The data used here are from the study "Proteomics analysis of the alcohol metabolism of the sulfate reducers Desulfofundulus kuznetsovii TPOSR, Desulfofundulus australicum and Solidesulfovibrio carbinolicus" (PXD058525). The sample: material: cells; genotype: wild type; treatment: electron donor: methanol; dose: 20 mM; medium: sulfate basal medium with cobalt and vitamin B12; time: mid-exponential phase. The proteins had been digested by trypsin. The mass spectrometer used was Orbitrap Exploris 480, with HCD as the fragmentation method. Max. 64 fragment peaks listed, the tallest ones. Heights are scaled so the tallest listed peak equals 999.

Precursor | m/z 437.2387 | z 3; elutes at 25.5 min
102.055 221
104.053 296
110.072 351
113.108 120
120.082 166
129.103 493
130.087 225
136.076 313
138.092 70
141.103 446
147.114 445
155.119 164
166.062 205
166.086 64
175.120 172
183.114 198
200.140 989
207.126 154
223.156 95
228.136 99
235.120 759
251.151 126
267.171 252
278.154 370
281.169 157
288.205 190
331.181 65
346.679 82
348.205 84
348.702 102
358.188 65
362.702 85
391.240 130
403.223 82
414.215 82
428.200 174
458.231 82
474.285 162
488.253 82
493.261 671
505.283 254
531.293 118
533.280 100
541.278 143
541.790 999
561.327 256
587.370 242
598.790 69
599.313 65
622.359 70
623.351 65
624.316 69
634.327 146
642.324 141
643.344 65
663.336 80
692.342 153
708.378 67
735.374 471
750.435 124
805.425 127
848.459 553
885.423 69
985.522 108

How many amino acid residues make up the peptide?
11 residues in total.

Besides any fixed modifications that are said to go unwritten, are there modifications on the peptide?
No reportable modification.

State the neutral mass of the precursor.
Neutral mass: 1308.694 Da; formula: (m/z − 1.00728) × 3.

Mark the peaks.
147.114 -> y1 +K, 278.154 -> y2 +M, 391.240 -> y3 +L, 505.283 -> y4 +N, 634.327 -> y5 +E, 735.374 -> y6 +T, 848.459 -> y7 +I, 985.522 -> y8 +H, 493.261 -> y8(2+), 541.790 -> y9(2+) +P, 228.136 -> b2 +NL, 805.425 -> b7, 129.103 -> y1-H2O, 130.087 -> y1-NH3, 488.253 -> y4-NH3, 533.280 -> y9-NH3(2+), 200.140 -> a2, 207.126 -> int(PH-CO), 223.156 -> int(HI-CO), 235.120 -> int(PH), 251.151 -> int(HI), 348.205 -> int(LPH), 458.231 -> int(ITEN), 692.342 -> int(PHITEN), 102.055 -> imm(E), 104.053 -> imm(M), 110.072 -> imm(H)

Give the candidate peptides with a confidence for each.
NLPHITENLMK (almost certain, 99%)
Another precursor seems to contribute: LRPGHYLLWR/3 at m/z 437.59, with 175.120 -> y1, 474.285 -> y3, 561.327 -> b5, 587.370 -> y4, 750.435 -> y5